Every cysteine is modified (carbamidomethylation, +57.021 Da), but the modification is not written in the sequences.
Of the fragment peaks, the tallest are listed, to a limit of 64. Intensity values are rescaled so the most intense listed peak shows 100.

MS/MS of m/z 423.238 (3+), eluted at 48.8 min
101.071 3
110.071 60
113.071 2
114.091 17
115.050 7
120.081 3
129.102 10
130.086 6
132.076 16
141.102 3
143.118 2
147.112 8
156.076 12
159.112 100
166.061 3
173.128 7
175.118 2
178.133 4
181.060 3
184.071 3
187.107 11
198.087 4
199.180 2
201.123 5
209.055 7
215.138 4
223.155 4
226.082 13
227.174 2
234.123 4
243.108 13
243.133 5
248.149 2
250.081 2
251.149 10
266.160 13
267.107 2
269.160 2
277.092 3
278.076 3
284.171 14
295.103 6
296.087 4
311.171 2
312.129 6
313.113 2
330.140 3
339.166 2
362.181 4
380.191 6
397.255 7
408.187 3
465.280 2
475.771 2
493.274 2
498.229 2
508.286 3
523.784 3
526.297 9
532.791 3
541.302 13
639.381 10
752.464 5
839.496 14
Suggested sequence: SVNQSLLELHK, almost certain, 99%
Modifications: none | Elemental formula: C55H94N16O18 | Monoisotopic mass: 1266.6932 Da | Share of listed intensity explained: 72% | Precursor neutral mass: 1266.692 Da | Order not shown by the fragments: S1-V2, N3-Q4
Peak annotations:
| m/z | ion |
|---|---|
| 159.112 | a2 |
| 110.071 | imm H |
| 839.496 | y7 |
| 284.171 | y2 |
| 243.108 | internal NQ |
| 541.302 | y9^2 |
| 266.160 | y2-18 |
| 187.107 | b2 |
| 639.381 | y5 |
| 251.149 | internal LH |
| 129.102 | y1-18 |
| 526.297 | y4 |
| 147.112 | y1 |
| 173.128 | internal SL-28 |
| 397.255 | y3 |
| 380.191 | internal ELH |
| 312.129 | internal NQS-18 |
| 130.086 | y1-17 |
| 243.133 | internal LE |
| 201.123 | internal SL |
| 752.464 | y6 |
| 362.181 | internal ELH-18 |
| 223.155 | internal LH-28 |
| 215.138 | internal LE-28 |
| 330.140 | internal NQS |
| 508.286 | y4-18 |
| 532.791 | y9-17^2 |
| 101.071 | imm Q |
| 493.274 | internal LELH |
| 475.771 | y8-17^2 |
| 227.174 | internal LL |
| 199.180 | internal LL-28 |
| 498.229 | b5-18 |

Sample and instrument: Peptides were produced with trypsin as the protease. For these measurements the instrument was Q Exactive and fragmentation was done by HCD.